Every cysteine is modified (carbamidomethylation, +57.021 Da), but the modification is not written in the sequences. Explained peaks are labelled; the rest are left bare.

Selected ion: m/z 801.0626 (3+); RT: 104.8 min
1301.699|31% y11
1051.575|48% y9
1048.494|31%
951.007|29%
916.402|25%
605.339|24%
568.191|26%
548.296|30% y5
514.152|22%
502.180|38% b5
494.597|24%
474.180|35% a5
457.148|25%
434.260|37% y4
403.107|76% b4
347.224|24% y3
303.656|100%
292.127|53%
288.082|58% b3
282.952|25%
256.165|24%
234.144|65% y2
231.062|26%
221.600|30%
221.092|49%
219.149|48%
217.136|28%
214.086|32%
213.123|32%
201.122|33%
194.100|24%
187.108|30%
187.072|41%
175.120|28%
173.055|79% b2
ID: GDDDVFVNTHHILNYLNSLSK, probability 0.99
Calculated mass: 2400.1710 Da
Precursor error: -2.1 ppm
Cleavages seen: 10 of 20
Precursor neutral mass: 2400.166 Da

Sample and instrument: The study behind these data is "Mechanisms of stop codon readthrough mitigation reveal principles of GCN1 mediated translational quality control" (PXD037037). The study's record names Caenorhabditis elegans and Homo sapiens. Digested with trypsin. The fragmentation method was HCD, and the measurements were made on Q Exactive HF.